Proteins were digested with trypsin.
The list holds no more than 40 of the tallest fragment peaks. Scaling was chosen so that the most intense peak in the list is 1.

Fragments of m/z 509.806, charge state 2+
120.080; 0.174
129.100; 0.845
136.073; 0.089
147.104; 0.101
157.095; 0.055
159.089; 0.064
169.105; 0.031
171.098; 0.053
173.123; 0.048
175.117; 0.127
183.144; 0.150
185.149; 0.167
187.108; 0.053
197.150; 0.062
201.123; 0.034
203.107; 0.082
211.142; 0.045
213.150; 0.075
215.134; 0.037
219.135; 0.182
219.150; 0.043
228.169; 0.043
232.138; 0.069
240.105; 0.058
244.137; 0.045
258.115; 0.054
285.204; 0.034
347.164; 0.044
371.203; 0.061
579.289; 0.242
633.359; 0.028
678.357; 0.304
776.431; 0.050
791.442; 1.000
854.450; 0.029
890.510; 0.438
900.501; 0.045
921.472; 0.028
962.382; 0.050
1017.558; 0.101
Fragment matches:
175.117,y(1)
579.289,y(4)
678.357,y(5)
791.442,y(6)
890.510,y(7)
228.169,b(2)
211.142,b(2)-NH3
120.080,imm. F
Likeliest peptide: KVLVFQER (99%)
PTMs: none
Formula: C47H79N13O12
Calculated monoisotopic mass: 1017.5971 Da
Explained intensity: 45%
Neutral mass: 1017.597 Da
Stretches of unproven order: F5-E7